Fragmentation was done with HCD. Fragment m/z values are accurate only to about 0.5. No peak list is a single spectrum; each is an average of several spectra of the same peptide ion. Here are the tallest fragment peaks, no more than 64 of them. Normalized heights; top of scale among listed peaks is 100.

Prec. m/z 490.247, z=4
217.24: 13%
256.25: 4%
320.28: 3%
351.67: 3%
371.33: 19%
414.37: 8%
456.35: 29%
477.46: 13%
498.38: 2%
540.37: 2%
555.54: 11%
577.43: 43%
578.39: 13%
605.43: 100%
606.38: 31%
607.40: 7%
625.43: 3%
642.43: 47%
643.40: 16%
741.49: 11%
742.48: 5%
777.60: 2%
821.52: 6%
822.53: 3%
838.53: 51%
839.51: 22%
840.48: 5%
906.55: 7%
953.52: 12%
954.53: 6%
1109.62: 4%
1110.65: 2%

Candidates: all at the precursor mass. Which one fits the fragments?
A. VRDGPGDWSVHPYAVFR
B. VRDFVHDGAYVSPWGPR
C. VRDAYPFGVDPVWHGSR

Candidate C. Tally of matched b and y ions: 2 for A, 2 for B and 13 for C.

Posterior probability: 99%
Peak labels:
- y4, 456.35
- y5, 642.43
- y6, 741.49
- y7, 838.53
- y8, 953.52
- y8²⁺, 477.46
- y10, 1109.62
- y10²⁺, 555.54
- b2, 256.25
- b3, 371.33
- b5, 605.43
- b8, 906.55
- y5-NH3, 625.43
- a4, 414.37
- a5, 577.43
- b5+i, 606.38
- y5+i, 643.40
- y6+i, 742.48
- y7+i, 839.51
- y8+i, 954.53
- y10+i, 1110.65